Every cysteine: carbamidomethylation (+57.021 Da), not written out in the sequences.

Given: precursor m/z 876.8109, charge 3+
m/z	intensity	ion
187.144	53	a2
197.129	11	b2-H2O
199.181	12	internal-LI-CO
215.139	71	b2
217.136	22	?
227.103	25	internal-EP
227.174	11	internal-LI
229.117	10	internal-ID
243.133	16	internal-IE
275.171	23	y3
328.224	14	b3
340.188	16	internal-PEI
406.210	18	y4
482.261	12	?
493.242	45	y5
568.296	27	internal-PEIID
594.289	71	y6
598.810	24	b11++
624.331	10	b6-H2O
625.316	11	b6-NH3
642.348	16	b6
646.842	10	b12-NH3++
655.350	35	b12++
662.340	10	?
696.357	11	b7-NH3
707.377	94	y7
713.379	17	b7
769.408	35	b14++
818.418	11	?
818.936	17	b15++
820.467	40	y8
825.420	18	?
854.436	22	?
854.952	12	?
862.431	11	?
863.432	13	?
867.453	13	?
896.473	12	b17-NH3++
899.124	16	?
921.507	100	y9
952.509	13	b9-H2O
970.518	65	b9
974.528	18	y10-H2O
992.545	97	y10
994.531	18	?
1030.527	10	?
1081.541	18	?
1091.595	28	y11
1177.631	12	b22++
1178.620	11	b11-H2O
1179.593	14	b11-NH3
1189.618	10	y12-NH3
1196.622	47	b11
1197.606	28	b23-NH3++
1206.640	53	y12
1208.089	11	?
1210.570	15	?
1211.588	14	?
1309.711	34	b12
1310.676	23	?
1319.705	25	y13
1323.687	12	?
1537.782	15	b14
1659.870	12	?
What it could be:
1) TLIENAAKEPEIIDVATLLTSMGAK - 0.99
Modified residues: none
Formula: C115H198N28O39S
Mass error: +0.6 ppm
Intensity explained: 82%
Bonds covered: 17 of 24
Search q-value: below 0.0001
Protein match: UDP-N-acetylglucosamine 1-carboxyvinyltransferase (murA, A0ABM5M284)
Precursor neutral mass: 2627.411 Da
Residues whose order the peaks leave open: T1-L2, E4-A6, K8-E9, P10-E11, G23-K25

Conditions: The sample is from Bacillus atrophaeus ATCC 9372. Digestion was done with trypsin. Data were collected on Q Exactive HF.